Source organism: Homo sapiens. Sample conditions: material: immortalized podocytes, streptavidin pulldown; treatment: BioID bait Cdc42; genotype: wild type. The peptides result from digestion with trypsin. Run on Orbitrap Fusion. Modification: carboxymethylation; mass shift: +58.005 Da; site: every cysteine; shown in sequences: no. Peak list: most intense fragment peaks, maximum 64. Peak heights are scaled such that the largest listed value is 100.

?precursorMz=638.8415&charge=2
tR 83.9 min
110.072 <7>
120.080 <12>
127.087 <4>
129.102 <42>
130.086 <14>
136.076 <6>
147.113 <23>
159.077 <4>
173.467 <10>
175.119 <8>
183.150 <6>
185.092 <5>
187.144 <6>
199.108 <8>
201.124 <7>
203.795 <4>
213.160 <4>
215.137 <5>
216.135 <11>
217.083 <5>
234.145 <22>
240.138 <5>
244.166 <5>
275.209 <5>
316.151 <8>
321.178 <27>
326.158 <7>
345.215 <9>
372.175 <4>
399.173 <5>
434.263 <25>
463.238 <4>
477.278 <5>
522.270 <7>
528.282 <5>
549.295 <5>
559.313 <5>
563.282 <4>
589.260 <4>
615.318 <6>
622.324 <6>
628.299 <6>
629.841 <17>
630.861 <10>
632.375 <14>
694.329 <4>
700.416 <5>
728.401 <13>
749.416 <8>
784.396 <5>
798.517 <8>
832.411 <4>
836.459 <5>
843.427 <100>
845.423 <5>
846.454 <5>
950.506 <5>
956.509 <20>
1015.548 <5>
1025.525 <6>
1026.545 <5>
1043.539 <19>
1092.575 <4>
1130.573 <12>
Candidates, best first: {"[Formyl]-RTELSIDISSK": "70%", "RT[Formyl]ELSIDISSK": "5%"}
Too few site-determining ions to place the modification firmly.
Precursor neutral mass: 1275.668 Da
Fragment matches (top candidate): 129.10 (y1-H2O), 130.09 (y1-NH3), 147.11 (y1), 201.12 (internal LS), 216.14 (y2-H2O), 234.15 (y2), 316.15 (internal SID), 321.18 (y3), 434.26 (y4), 522.27 (b9²⁺), 528.28 (b4), 549.30 (y5), 615.32 (b5), 629.84 (precursor-H2O²⁺), 728.40 (b6), 749.42 (y7), 843.43 (b7), 956.51 (b8), 1015.55 (a9), 1025.53 (b9-H2O), 1043.54 (b9), 1092.58 (y10), 1130.57 (b10)